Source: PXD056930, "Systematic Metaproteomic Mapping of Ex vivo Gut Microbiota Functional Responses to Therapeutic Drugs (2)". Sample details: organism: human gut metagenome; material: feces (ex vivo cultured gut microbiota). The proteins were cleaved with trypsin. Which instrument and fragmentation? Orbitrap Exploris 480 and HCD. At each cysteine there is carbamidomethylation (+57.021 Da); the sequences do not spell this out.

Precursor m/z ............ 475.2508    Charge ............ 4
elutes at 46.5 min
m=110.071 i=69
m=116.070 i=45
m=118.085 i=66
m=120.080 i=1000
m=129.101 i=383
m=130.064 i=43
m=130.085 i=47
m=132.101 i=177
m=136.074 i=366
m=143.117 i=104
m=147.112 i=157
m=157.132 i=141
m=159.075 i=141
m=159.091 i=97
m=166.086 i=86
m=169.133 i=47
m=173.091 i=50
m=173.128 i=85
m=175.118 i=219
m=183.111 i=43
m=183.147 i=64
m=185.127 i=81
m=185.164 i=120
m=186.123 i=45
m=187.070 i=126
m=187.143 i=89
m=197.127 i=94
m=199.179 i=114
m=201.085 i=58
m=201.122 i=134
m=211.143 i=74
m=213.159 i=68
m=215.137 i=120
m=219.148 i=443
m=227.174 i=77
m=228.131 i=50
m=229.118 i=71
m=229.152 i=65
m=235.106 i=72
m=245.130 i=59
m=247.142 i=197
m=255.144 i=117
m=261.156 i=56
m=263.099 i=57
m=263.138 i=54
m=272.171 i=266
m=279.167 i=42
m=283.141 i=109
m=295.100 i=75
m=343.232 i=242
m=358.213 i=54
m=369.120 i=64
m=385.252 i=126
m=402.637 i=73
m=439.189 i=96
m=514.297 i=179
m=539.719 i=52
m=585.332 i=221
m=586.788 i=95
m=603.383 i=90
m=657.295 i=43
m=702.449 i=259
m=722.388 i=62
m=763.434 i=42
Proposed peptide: DAGKEDKLDEVLAEIPR (fairly confident)
Chemical formula: C81H136N22O30; Mass error: -2.7 ppm; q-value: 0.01; Measured neutral mass: 1896.974 Da; Residues whose order the peaks leave open: D1-A2, G3-L12
Peaks accounted for:
272.171,y2
585.332,y5
175.118,y1
514.297,y4
159.075,a2
385.252,y3
187.070,b2
255.144,y2-NH3